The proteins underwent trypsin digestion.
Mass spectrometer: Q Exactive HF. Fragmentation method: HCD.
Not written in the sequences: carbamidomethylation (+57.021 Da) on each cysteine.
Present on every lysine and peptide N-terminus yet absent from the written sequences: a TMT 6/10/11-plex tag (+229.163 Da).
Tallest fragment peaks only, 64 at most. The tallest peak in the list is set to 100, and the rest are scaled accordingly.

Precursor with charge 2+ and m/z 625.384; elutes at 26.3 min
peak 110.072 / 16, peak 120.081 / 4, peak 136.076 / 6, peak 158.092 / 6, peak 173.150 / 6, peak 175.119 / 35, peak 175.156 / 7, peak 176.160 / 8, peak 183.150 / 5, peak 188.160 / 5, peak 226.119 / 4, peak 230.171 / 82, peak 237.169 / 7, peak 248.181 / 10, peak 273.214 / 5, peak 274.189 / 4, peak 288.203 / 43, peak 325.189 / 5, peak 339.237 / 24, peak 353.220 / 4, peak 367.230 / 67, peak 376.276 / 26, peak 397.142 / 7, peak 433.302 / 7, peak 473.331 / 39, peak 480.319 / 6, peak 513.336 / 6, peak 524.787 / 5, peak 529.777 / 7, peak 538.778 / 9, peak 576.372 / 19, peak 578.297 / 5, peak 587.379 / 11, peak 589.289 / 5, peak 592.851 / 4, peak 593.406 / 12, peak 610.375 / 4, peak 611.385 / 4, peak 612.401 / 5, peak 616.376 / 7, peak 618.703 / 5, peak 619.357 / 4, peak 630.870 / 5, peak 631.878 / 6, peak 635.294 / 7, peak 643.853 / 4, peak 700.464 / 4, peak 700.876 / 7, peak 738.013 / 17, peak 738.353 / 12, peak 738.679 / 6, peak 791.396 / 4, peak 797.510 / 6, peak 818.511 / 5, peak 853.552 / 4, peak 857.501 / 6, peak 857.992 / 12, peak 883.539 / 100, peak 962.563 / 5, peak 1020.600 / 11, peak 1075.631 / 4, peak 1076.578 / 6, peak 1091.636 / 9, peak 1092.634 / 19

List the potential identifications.
HPQLLSGIR - 0.99

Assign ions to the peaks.
110.072 is Imm-H, 158.092 is y1-NH3+, 175.119 is y1+, 230.171 is cleaved tag, 288.203 is y2+, 339.237 is a1+, 353.220 is b4++, 367.230 is b1+, 616.376 is precursor-H2O++, 818.511 is b5+, 883.539 is y8+, 962.563 is b7+

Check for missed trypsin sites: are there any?
No missed sites.